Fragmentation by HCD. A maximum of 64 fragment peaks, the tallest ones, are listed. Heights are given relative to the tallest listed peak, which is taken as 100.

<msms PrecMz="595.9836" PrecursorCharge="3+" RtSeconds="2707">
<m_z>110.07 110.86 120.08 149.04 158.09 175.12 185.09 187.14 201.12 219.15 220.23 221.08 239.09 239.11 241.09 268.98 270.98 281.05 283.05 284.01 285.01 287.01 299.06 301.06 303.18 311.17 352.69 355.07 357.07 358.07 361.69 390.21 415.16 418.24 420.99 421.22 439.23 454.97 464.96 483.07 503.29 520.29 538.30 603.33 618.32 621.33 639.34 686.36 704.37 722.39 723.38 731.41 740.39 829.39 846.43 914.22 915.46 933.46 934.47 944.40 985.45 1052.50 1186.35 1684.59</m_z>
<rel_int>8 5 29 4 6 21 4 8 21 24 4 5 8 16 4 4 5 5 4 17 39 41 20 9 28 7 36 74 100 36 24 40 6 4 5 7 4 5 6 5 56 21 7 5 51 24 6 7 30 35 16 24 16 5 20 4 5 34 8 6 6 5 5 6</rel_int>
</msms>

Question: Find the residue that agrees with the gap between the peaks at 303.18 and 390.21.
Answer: They sit 87.03 apart, and that matches serine (S) (residue mass 87.03).

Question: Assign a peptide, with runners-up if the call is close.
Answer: HTVTVTTISDLDLSGAR (confident, 99%)

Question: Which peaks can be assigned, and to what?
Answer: H immonium 110.07; y1-NH3 158.09; y1 175.12; TV internal 201.12; b2 239.11; y3 303.18; b6-H2O^2 311.17; b7-H2O^2 361.69; y4 390.21; b8-H2O^2 418.24; b4-H2O 421.22; b4 439.23; y5 503.29; b5-H2O 520.29; b5 538.30; y6 618.32; b6-H2O 621.33; b6 639.34; b7-H2O 722.39; y7 731.41; b7 740.39; y8-NH3 829.39; y8 846.43; y9-H2O 915.46; y9 933.46

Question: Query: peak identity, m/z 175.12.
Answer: m/z 175.12 is labelled y1, which refers to the last residue (R), charge 1+.

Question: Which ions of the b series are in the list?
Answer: b2, b4, b5, b6 and b7.